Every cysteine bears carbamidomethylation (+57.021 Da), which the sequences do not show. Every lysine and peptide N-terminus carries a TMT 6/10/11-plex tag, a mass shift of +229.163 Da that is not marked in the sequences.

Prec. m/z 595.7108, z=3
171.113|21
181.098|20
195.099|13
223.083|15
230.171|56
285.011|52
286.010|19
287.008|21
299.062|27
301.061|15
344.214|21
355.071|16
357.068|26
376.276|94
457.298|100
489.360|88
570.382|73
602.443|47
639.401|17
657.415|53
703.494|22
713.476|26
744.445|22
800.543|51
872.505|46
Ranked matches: {"NLLSSQLPTLIK": "99%"}
Formula: C76[13C]8H147N17[15N]2O22
Calculated mass: 1784.1177 Da
Error: -4.0 ppm
Bonds covered: 11 of 11
From protein: S100 calcium binding protein V2 (s100v2, A3KNW4)
Location: 37-48
Taxon: Danio rerio
Observed mass: 1784.111 Da
Residues the ladder does not order: none
Labelled peaks: cleaved tag = 230.171 | b1 = 344.214 | y1 = 376.276 | b2 = 457.298 | y2 = 489.360 | b3 = 570.382 | y3 = 602.443 | b4-H2O = 639.401 | b4 = 657.415 | y4 = 703.494 | b5 = 744.445 | y5 = 800.543 | b6 = 872.505

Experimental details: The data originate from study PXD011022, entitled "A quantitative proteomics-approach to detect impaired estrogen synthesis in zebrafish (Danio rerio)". Origin (species): Danio rerio. The sample: material: testis; time: 21 days exposure. Protease: trypsin. The mass spectrometer was Q Exactive.